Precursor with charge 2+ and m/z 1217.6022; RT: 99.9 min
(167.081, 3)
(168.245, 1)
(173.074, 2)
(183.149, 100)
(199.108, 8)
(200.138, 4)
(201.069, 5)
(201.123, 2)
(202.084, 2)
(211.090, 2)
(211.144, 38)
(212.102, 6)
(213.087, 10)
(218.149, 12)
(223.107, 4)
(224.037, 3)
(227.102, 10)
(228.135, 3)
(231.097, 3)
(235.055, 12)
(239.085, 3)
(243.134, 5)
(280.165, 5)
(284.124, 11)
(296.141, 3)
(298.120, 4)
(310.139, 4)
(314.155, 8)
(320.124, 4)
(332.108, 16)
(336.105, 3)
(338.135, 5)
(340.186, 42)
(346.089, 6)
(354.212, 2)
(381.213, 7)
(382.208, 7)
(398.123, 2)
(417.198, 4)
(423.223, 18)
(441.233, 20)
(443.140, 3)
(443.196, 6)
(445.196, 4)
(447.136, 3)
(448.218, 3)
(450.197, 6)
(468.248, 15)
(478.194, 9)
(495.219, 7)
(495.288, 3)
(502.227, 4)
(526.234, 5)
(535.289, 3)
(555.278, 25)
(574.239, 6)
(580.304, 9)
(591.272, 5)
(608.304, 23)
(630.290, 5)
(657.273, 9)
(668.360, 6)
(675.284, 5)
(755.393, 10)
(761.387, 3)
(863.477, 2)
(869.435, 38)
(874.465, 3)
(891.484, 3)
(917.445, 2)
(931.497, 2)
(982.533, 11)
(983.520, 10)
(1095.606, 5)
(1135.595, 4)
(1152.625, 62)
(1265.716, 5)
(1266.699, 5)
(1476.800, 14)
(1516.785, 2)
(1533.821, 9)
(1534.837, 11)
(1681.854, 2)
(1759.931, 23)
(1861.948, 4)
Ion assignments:
218.149	y2
381.213	y3
468.248	y4
555.278	y5
668.360	y6
755.393	y7
869.435	y8
982.533	y9
1095.606	y10
1152.625	y11
1265.716	y12
1476.800	y14
1533.821	y15
1759.931	y17
235.055	b2
332.108	b3
445.196	b4
574.239	b5
675.284	b6
200.138	y2-H2O
201.123	y2-NH3
1135.595	y11-NH3
1516.785	y15-NH3
657.273	b6-H2O
1861.948	b18-H2O
417.198	a4
284.124	internal-PEG
314.155	internal-CPI
320.124	internal-SSY-H2O
338.135	internal-SSY
340.186	internal-PIE
382.208	internal-GPNI
441.233	internal-PIET
443.196	internal-CPIE
495.219	internal-PEGPN
608.304	internal-PEGPNI
1534.837	y15 isotope
Call: MCPIETPEGPNIGLINSLSSYAK (high)
Error: -0.9 ppm | Matched intensity: 57% | Backbone bonds with an ion: 18 of 22 | From protein: DNA-directed RNA polymerase subunit beta (rpoB, A0A0B6AKT8) | Position in protein: 514-536 | Species: Priestia megaterium | Precursor neutral mass: 2433.190 Da

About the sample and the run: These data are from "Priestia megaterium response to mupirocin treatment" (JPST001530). The material is from Priestia megaterium NBRC 15308 = ATCC 14581. Cleavage enzyme: trypsin. Analysis was carried out on Q Exactive.